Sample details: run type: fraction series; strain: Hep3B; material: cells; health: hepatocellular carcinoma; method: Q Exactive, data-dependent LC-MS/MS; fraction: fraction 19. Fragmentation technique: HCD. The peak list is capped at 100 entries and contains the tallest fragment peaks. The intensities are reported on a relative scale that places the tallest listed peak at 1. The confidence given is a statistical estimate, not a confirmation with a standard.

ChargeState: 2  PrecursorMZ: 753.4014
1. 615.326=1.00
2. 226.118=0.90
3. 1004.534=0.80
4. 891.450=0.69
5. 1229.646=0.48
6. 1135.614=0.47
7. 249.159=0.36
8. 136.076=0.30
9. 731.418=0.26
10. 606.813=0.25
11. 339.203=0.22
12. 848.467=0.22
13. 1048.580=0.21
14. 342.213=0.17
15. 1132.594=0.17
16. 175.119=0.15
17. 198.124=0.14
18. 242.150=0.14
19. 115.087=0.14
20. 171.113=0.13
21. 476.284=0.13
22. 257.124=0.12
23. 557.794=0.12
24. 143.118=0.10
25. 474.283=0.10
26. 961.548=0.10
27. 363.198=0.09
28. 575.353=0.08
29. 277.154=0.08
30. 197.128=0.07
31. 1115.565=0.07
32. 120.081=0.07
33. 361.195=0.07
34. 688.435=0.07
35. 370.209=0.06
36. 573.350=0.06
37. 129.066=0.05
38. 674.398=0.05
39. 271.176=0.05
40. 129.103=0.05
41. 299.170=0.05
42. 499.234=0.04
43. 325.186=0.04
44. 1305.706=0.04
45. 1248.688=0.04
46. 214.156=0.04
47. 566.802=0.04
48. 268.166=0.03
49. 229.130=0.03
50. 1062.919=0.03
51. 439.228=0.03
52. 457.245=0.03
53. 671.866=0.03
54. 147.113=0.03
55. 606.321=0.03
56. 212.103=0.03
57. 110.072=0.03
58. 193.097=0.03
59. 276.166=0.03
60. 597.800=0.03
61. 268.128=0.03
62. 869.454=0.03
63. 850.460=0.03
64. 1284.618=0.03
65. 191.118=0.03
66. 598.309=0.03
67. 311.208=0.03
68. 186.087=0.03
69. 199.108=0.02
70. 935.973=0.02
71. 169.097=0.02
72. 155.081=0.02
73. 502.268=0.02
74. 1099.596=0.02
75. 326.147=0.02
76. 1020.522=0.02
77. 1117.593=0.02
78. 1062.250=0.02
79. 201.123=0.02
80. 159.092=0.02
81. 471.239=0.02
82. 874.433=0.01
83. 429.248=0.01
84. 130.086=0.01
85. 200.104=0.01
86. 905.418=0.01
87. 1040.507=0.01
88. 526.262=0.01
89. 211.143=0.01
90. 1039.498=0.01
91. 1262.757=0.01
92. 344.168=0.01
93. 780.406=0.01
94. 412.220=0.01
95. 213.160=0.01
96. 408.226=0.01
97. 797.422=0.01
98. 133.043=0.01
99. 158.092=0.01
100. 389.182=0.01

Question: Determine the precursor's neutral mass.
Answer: 1504.788 Da, calculated as (m/z − 1.00728) × 2.

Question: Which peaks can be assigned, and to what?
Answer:
y10²⁺	615.326
internal PQ	226.118
y8	1004.534
y7	891.450
y10	1229.646
a2	249.159
imm. Y	136.076
y6	731.418
y10-NH3²⁺	606.813
internal LPQ	339.203
y9	1132.594
y1	175.119
internal PQ-CO	198.124
internal QI	242.150
y9-H2O²⁺	557.794
y3	474.283
b2	277.154
y9-NH3	1115.565
y2	361.195
y4	573.350
y5	674.398
internal PQIC[Carbamidomethyl]	499.234
internal QI-CO	214.156
y9²⁺	566.802
y11²⁺	671.866
y10-H2O²⁺	606.321
b4	502.268
internal TV	201.123
imm. W	159.092
internal LP	211.143
y2-NH3	344.168
internal VL	213.160
imm. C(cam)	133.043
y1-NH3	158.092

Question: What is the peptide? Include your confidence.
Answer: YLPQIC[Carbamidomethyl]GTVLWR
Certainty: firm
Could also be: none close

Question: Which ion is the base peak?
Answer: The annotation at m/z 615.326 is y10²⁺, which stands for the last 10 residues (PQICGTVLWR), charge 2+.